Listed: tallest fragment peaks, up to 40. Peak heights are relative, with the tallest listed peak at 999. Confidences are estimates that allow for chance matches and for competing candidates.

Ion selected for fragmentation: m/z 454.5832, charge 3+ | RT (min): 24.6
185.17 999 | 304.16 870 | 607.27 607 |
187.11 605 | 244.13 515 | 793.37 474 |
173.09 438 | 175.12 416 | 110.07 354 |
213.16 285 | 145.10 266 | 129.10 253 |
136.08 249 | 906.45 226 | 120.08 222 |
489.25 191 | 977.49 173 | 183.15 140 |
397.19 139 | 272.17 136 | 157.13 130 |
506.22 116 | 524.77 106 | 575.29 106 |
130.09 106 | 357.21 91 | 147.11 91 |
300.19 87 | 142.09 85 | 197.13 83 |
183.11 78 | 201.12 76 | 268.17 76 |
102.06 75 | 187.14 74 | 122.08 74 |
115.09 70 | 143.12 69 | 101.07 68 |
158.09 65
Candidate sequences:
1. VLTAALK(cm)TSDER (leaning, 75%)
Measured neutral mass: 1360.728 Da
Ion assignments:
ion	m/z
imm E	102.06
internal TA-CO	145.10
y1-NH3	158.09
internal TA	173.09
y1	175.12
a2	185.17
b2	213.16
internal TAA	244.13
internal LK(cm)	300.19
y2	304.16
internal LTAA	357.21
y6++	397.19
y8++	489.25
y4	506.22
y9++	524.77
y10++	575.29
y5	607.27
y6	793.37
y7	906.45
y8	977.49

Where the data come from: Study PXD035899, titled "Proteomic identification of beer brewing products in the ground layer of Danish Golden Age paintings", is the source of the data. Cleavage enzyme: trypsin. The spectra come from Q Exactive HF, and fragmentation was by HCD.